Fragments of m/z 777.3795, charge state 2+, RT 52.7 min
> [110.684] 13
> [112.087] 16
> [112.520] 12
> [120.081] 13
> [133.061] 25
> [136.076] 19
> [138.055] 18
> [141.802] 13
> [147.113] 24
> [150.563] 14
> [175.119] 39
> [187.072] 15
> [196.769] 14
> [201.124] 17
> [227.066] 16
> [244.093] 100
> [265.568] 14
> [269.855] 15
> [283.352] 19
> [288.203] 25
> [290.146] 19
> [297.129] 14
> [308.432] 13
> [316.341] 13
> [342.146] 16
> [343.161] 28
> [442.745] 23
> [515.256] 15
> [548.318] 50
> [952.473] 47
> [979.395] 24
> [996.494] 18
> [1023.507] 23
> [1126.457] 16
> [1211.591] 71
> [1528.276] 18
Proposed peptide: DQVTSASSTEPYIR 99%
Modifications: none
Formula: C65H104N18O26
Calculated mass: 1552.7369 Da
Precursor mass error: +4.8 ppm
Explained intensity: 53%
Bonds covered: 7 of 13
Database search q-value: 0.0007
Organism: Dicentrarchus labrax
Observed mass: 1552.744 Da
Annotation: imm(R-NH3) at 112.087 | imm(Y) at 136.076 | y1 at 175.119 | internal VT at 201.124 | b2-NH3 at 227.066 | b2 at 244.093 | y2 at 288.203 | b3 at 343.161 | y4 at 548.318 | y8 at 952.473 | y9 at 1023.507 | y11 at 1211.591

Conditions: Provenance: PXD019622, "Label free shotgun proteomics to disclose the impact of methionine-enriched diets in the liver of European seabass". Source organism: Dicentrarchus labrax. Sample conditions: material: liver; time: 85 days of feeding. Cleavage enzyme: trypsin. Source instrument: Q Exactive.